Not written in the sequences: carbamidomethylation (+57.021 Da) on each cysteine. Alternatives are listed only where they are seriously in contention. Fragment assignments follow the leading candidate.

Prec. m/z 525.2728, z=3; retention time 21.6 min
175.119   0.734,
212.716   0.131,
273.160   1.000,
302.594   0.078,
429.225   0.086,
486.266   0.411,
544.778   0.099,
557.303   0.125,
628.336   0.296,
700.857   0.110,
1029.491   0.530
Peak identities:
mz,ion
175.119,y1 +R
273.160,y4^2 +VRD
544.778,y10^2
486.266,b4
557.303,b5 +A
628.336,b6 +A
1029.491,b10
Candidates:
1) RITDAATANDVRDR [90%]
Mods: none
Monoisotopic mass: 1572.7968 Da
Precursor error: -0.2 ppm
Explained intensity: 89%
Bonds covered: 5 of 13
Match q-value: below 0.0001

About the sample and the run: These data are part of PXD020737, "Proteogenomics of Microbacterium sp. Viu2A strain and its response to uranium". The biological source of the sample is Microbacterium sp. Conditions of this sample: strain: Viu2A. Proteolysis was carried out with trypsin. The mass spectrometer was Q Exactive HF.